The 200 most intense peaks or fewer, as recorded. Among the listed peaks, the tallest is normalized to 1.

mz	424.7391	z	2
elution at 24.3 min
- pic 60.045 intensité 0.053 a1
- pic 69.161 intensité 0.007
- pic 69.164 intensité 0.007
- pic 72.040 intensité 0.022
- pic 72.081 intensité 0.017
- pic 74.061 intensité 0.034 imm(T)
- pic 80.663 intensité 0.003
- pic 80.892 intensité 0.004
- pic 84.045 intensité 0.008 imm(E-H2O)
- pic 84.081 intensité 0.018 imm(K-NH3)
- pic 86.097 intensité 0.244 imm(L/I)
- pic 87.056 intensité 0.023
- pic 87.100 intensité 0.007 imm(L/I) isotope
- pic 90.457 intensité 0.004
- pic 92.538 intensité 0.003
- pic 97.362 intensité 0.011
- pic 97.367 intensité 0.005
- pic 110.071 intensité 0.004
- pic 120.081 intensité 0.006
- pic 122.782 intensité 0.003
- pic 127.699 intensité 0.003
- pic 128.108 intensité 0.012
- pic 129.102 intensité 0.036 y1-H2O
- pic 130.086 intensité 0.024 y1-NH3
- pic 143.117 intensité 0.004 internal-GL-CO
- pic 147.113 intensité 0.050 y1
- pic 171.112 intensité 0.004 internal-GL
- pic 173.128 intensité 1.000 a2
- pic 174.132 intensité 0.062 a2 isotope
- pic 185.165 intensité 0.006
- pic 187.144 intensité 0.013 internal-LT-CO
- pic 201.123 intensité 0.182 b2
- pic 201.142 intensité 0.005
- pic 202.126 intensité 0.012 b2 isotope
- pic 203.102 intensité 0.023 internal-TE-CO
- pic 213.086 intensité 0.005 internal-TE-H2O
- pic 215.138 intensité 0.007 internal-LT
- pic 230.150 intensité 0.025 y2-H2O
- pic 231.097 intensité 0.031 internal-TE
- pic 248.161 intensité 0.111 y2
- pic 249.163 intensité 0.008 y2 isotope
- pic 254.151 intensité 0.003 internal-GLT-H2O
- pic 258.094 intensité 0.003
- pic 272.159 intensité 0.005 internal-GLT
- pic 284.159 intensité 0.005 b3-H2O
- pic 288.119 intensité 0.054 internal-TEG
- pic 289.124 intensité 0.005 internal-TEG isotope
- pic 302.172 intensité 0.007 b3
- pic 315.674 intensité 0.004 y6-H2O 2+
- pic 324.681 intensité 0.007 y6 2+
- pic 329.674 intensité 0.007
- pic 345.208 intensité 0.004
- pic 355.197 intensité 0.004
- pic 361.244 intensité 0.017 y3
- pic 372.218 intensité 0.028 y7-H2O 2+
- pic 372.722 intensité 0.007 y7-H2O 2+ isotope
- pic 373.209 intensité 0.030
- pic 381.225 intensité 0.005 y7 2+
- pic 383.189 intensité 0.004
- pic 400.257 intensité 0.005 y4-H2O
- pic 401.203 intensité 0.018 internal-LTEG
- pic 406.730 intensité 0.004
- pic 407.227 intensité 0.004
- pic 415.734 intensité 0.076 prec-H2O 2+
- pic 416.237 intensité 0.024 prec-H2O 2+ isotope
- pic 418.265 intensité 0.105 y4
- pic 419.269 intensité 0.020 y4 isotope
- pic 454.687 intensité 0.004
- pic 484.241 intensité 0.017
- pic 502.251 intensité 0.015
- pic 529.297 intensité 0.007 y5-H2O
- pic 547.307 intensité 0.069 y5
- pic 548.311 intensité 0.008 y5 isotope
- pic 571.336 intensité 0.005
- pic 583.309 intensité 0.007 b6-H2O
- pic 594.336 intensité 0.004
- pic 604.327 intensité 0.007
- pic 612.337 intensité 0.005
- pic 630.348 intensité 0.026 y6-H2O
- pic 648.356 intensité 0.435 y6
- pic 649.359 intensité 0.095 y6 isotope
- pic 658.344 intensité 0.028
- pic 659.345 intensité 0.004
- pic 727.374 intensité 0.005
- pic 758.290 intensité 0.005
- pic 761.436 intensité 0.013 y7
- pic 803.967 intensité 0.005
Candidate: SLTEGLTK
Confidence in the match: 0.99
Alternative assignments: none in contention
Calculated mass: 847.4651 Da
Precursor mass error: -1.7 ppm
Explained intensity: 91%
Cleavages seen: 7 of 7
Protein's organism: Paracoccus denitrificans
Precursor neutral mass: 847.464 Da
Order not fixed by the main ion series: none

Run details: Sample origin: Paracoccus denitrificans SD1. Conditions of this sample: material: cells. Protease for the digest: trypsin. Spectra were recorded on Orbitrap Exploris 480 using HCD fragmentation.